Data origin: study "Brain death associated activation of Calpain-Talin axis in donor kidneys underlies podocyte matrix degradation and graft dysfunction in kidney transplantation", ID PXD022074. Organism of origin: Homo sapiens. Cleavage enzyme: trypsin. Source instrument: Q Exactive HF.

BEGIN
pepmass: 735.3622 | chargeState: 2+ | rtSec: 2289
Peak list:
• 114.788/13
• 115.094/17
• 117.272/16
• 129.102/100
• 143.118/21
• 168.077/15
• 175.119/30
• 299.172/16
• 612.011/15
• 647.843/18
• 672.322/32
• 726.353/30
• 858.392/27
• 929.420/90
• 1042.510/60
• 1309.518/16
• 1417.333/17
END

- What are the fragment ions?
  168.077 = b2-H2O+; 175.119 = y1+; 299.172 = b3+; 672.322 = y5+; 726.353 = precursor-H2O++; 858.392 = y7+; 929.420 = y8+; 1042.510 = y9+

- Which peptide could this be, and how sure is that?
  QGLELAADC[+57.0215]HLSR - firm, 99%

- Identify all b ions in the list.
  b3.

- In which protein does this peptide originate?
  Afadin (AFDN, P55196), residues 833 to 845.

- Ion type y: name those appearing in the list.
  y1, y5, y7, y8 and y9.